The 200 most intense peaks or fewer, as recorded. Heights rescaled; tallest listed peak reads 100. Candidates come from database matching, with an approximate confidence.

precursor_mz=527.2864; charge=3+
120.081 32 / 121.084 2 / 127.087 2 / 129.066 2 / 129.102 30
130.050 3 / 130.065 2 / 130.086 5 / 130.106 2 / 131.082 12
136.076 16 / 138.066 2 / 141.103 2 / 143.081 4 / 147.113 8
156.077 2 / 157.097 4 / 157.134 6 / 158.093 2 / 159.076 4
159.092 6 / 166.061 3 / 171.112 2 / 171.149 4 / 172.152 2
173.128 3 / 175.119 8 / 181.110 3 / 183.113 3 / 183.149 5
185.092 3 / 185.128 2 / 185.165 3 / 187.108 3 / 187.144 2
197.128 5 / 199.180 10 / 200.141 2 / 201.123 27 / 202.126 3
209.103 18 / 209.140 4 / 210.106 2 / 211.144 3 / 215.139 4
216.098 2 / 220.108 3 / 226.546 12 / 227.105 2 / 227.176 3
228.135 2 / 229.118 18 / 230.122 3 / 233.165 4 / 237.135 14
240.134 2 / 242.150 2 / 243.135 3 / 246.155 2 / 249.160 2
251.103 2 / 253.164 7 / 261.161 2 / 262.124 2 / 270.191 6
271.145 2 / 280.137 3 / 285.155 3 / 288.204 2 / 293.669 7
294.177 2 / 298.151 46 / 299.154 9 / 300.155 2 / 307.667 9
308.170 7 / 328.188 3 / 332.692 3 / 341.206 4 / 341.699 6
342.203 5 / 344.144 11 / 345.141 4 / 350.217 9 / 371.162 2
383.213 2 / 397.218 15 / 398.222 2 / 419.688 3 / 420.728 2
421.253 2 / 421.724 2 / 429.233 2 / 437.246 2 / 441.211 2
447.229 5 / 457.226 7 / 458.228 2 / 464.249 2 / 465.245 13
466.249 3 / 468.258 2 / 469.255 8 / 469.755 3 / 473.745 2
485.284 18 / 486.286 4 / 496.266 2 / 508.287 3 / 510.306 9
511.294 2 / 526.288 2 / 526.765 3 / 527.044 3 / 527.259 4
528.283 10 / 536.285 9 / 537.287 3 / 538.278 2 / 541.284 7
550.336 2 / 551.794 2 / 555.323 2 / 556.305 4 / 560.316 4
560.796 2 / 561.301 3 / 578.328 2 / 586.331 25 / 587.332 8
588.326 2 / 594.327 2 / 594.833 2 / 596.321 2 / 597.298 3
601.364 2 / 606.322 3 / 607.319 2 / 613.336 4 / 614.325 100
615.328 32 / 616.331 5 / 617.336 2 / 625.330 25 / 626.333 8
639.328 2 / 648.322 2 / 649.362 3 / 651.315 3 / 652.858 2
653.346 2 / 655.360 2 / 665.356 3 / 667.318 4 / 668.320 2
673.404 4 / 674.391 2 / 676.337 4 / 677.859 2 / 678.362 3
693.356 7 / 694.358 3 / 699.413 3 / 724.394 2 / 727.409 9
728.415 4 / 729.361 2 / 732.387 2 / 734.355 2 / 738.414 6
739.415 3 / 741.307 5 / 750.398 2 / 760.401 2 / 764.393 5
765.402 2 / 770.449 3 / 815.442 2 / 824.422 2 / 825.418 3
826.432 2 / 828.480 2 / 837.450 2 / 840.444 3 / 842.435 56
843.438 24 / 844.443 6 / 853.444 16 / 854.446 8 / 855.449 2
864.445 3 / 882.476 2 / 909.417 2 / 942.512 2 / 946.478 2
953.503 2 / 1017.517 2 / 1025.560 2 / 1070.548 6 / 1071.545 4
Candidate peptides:
1. LRTNEIDIDIVHAA 99%
Elemental formula: C68H114N20O23; Theoretical neutral mass: 1578.8366 Da; Explained intensity: 58%; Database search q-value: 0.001; Observed mass: 1578.837 Da; Termini: one end was not made by the enzyme; Order not fixed by the main ion series: L1-R2, T3-N4, H12-A14
What each peak is: y3 at 298.151 | y4 at 397.218 | y5 at 510.306 | y6 at 625.330 | y7 at 738.414 | y8 at 853.444 | b2 at 270.191 | b4 at 485.284 | b5 at 614.325 | b5(2+) at 307.667 | b6 at 727.409 | b7 at 842.435 | b7(2+) at 421.724 | b9 at 1070.548 | y2-H2O at 143.081 | b2-NH3 at 253.164 | b2-NH3(2+) at 127.087 | b4-NH3 at 468.258 | b5-H2O at 596.321 | b5-NH3 at 597.298 | b7-H2O at 824.422 | b7-NH3 at 825.418 | b8-H2O(2+) at 469.255 | a5 at 586.331 | a6 at 699.413 | internal HA-CO at 181.110 | internal ID-CO at 201.123 | internal HA at 209.103 | internal VH-CO at 209.140 | internal EI-CO at 215.139 | internal TN at 216.098 | internal ID at 229.118 | internal VH at 237.135 | internal EI at 243.135 | internal VHA at 308.170 | internal DIV at 328.188 | internal IDI at 342.203 | internal DID at 344.144 | internal TNE at 345.141 | internal IVH at 350.217 | internal IVHA at 421.253 | internal IDID at 457.226 | internal TNEI at 458.228 | internal DIVH at 465.245 | internal ID-CO+i at 202.126 | internal HA+i at 210.106 | internal ID+i at 230.122 | y3+i at 299.154 | y3+2i at 300.155 | y4+i at 398.222 | internal DIVH+i at 466.249 | b8-H2O(2+)+i at 469.755 | b4+i at 486.286 | a5+i at 587.332 | b5+i at 615.328 | b5+2i at 616.331 | b5+3i at 617.336 | y6+i at 626.333 | b6+i at 728.415 | y7+i at 739.415 | b7+i at 843.438 | b7+2i at 844.443 | y8+i at 854.446 | y8+2i at 855.449 | b9+i at 1071.545

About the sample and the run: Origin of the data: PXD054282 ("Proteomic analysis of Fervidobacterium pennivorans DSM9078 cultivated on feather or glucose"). The sample derives from Fervidobacterium pennivorans DSM 9078. Recorded for this sample: strain: DSM 9078; genome: CP003260. The protein sample was treated with trypsin for digestion. The spectra were recorded on Orbitrap Exploris 480.